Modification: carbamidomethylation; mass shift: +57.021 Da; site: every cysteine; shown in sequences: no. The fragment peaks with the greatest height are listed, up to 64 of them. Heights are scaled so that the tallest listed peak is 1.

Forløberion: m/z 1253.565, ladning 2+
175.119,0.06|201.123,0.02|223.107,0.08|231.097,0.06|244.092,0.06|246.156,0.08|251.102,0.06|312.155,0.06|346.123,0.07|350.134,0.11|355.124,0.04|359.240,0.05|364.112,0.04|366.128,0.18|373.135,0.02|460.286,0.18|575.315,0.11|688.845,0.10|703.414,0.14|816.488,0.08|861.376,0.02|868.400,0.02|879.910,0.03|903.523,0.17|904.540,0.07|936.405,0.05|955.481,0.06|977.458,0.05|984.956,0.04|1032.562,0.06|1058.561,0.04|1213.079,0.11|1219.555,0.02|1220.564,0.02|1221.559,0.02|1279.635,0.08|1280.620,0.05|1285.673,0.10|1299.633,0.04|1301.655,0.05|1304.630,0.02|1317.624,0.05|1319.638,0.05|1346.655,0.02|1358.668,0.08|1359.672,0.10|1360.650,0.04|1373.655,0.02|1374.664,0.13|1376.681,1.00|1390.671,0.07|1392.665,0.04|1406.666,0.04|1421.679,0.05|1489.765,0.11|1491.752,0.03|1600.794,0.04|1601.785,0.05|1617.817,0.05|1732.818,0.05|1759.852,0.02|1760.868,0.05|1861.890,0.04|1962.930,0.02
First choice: YADLT[+79.9663]EDQLPSCESLKDTIAR with an M+1 precursor - almost certain
From protein: Phosphoglycerate mutase 1 (PGAM1, P18669) | Taxon: Homo sapiens | Observed mass: 2505.115 Da (M+1 peak) | Order taken from the database: Y1-D3, L4-T5, E6-D7, S11-C12
Fragment annotation: 175.119 = y1 +R, 246.156 = y2 +A, 359.240 = y3 +I, 460.286 = y4 +T, 575.315 = y5 +D, 703.414 = y6 +K, 816.488 = y7 +L, 903.523 = y8 +S, 1032.562 = y9 +E, 1279.635 = y11 +SC, 1376.681 = y12 +P, 688.845 = y12++, 1489.765 = y13 +L, 1617.817 = y14 +Q, 1861.890 = y16 +ED, 350.134 = b3 +YAD, 1358.668 = y12-H2O, 1600.794 = y14-NH3, 201.123 = int(SL), 244.092 = int(DQ), 355.124 = int(EDQ-H2O), 373.135 = int(EDQ), 1359.672 = y12-H2O M+1, 1601.785 = y14-NH3 M+1

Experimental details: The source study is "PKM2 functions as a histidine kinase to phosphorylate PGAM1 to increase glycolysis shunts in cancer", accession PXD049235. The sample material stems from Homo sapiens. The study asks how PGAM1 activity is upregulated in tumour cells and shows that PKM2 acts as a histidine kinase that phosphorylates PGAM1 at H11, which requires prior Src-mediated Y119 phosphorylation. Sample conditions: strain: A549; material: cells; extract: PGAM1 immunoprecipitate, in-gel digest. Protein cleavage by trypsin. The instrument was Q Exactive HF, and the fragmentation method was HCD.